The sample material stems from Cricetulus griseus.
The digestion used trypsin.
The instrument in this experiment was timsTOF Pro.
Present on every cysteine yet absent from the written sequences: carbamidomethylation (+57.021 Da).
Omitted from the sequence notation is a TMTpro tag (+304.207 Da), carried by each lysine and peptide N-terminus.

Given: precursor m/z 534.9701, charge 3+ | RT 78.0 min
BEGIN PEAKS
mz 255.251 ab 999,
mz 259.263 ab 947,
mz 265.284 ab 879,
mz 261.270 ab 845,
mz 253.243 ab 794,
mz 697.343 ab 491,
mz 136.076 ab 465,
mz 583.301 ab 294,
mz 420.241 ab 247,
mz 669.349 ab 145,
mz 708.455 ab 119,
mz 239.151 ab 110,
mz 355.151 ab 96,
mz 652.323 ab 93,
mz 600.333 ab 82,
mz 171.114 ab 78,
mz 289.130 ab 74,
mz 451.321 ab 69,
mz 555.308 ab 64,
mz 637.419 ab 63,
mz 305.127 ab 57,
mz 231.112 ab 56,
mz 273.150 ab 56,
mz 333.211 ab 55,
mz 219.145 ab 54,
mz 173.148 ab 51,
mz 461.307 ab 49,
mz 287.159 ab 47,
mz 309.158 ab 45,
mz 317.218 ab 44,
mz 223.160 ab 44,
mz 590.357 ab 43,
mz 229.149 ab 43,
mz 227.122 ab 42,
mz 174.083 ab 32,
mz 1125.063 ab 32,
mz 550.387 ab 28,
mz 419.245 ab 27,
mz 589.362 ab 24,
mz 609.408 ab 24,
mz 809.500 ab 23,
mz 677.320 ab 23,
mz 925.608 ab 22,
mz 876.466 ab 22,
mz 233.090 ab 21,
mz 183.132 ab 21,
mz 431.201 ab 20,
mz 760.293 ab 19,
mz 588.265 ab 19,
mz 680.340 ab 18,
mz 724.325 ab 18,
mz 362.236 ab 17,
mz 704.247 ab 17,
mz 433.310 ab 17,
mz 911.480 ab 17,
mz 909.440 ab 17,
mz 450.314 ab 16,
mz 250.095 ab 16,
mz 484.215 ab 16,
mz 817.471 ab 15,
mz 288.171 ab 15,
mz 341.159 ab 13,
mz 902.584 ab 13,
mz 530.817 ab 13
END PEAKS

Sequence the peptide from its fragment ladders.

A neutral mass of 1601.888 Da follows from the precursor at m/z 534.9701 with charge 3+.

y-ion series, C-terminus onward, starting at 19.018 (water plus a proton):
y1 451.321: +432.303 = K(+304.21)
y2 550.387: +99.066 = V
y3 637.419: +87.032 = S
y4 708.455: +71.036 = A
y5 809.500: +101.045 = T
Interval from the last y ion to the full peptide (MH+): 793.40 = an open gap

The b ions, taken from the N-terminus, build up from a proton (1.007):
b1 420.241: +419.234 = D with the terminal +304.21
b2 583.301: +163.060 = Y
b3 697.343: +114.042 = N

Across the two ladders, b 697.343 to the complement of y 809.500: 97.06 = P

The sequence assigned to this spectrum is DYNPTASVK, and its computed mass is 1601.891 Da.

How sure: very strong, 99%
Identified fragments: Imm-Y = 136.076; b1 = 420.241; y1-H2O = 433.310; y1 = 451.321; y2 = 550.387; a2 = 555.308; b2 = 583.301; y3 = 637.419; a3 = 669.349; b3 = 697.343; y4 = 708.455; y5 = 809.500